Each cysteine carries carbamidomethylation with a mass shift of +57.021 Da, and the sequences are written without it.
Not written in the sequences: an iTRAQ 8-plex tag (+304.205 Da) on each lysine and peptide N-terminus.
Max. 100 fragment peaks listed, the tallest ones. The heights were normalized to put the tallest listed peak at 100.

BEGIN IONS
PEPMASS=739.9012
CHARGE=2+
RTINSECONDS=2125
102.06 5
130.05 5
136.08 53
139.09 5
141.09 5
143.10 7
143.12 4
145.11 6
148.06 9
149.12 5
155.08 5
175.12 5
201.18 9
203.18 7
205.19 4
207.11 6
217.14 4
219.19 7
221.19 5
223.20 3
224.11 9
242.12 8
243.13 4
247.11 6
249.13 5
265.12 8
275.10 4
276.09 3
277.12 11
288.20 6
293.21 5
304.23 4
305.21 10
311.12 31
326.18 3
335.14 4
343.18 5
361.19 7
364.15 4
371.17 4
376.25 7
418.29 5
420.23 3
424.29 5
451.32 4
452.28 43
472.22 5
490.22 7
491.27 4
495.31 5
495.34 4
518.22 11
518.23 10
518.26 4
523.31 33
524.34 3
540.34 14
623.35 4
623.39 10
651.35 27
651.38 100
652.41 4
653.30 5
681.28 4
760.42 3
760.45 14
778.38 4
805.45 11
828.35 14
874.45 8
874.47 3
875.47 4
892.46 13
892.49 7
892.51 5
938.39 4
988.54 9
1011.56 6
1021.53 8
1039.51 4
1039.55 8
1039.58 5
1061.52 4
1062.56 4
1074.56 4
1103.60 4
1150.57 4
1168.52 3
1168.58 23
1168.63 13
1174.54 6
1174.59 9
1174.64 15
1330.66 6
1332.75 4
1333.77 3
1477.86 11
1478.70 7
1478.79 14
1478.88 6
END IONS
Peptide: ADVEPFVELR
ID confidence: very likely, 90%
Mods: only the fixed ones
Molecular formula: C60[13C]7H107N16[15N]O20
Monoisotopic mass: 1477.8083 Da
Precursor mass error: -13.9 ppm
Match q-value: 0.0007
Precursor neutral mass: 1477.788 Da
Peaks accounted for:
| m/z | ion |
|---|---|
| 102.06 | E immonium |
| 175.12 | y(1) |
| 288.20 | y(2) |
| 305.21 | tag ion |
| 376.25 | b(1) |
| 491.27 | b(2) |
| 760.45 | y(6) |
| 988.54 | y(8) |
| 1062.56 | b(7) |

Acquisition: Sample source (organism): Felis catus. Experimental condition: time: 7 days post-infection. Proteins were digested with trypsin. The data come from TripleTOF 5600.